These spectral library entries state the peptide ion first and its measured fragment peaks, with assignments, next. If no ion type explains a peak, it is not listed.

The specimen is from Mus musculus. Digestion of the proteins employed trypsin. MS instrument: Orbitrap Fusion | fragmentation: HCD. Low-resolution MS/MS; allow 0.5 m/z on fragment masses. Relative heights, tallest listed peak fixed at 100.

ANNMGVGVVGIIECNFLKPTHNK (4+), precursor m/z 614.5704
129.14 12 y1-H2O
186.12 10 b2
243.15 9 y2-H2O
261.12 10 y2
272.15 7 a3
300.13 6 b3
381.19 4 y3-NH3
398.25 6 y3
499.35 4 y4
579.33 7 y5-NH3
596.32 31 y5
597.31 10 y5 13C
601.54 22 y10++
627.27 20 b7-NH3
644.32 12 b7
666.02 45 y11++
722.63 78 y12++
724.41 13 y6
726.32 25 b8-NH3
743.39 17 b8
779.16 20 y13++
807.65 100 y14++
837.46 9 y7
857.14 27 y15++
882.44 7 b10-NH3
1013.52 31 y19++
1098.60 4 y9
1099.62 3 y9 13C
1201.58 6 y10
1202.63 6 y10 13C
1330.65 6 y11
1331.69 4 y11 13C
Conf.: 99%